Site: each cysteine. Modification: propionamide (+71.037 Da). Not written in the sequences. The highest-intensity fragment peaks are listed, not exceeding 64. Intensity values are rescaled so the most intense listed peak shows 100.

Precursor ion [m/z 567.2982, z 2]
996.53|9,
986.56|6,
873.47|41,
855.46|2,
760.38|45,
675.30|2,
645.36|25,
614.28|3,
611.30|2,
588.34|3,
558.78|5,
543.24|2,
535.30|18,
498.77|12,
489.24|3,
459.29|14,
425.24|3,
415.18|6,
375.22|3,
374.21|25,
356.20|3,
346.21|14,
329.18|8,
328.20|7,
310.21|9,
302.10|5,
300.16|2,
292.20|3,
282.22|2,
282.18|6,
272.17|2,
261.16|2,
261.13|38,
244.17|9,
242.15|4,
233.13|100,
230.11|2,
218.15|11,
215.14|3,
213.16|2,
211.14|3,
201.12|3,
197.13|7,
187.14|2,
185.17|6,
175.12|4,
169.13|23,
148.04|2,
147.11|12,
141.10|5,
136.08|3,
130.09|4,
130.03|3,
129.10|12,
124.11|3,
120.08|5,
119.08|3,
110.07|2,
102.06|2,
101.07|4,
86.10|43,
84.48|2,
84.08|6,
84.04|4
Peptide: M(ox)LLDGEIQAK
Est. probability: 0.99
Modified residues: oxidation on M1; Precursor mass error: +1.8 ppm; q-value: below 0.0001; Protein: Alpha-aminoadipic semialdehyde synthase, mitochondrial (AASS, A8E657); Residues: 884-893; Protein's organism: Bos taurus; Neutral mass: 1132.582 Da; Stretches of unproven order: none
Explained peaks: 84.04 is immonium E-H2O | 84.08 is immonium K-NH3 | 86.10 is immonium L/I | 101.07 is immonium Q | 102.06 is immonium E | 129.10 is y(1)-H2O | 130.09 is y(1)-NH3 | 147.11 is y(1) | 197.13 is b(2)-CH4SO | 201.12 is y(2)-NH3 | 218.15 is y(2) | 233.13 is a(2) | 242.15 is internal-IQ | 261.13 is b(2) | 300.16 is internal-GEI | 302.10 is internal-DGE | 310.21 is b(3)-CH4SO | 328.20 is y(3)-H2O | 329.18 is y(3)-NH3 | 346.21 is y(3) | 356.20 is b(3)-H2O | 374.21 is b(3) | 415.18 is internal-LDGE | 425.24 is b(4)-CH4SO | 459.29 is y(4) | 489.24 is b(4) | 535.30 is parent-CH4SO++ | 558.78 is parent-NH3++ | 588.34 is y(5) | 611.30 is b(6)-CH4SO | 645.36 is y(6) | 675.30 is b(6) | 760.38 is y(7) | 855.46 is y(8)-H2O | 873.47 is y(8) | 986.56 is y(9)

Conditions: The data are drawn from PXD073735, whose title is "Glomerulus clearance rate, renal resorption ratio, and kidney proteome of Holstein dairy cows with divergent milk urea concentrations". The sample material stems from Bos taurus. Cleavage enzyme: trypsin. Source instrument: Q Exactive HF.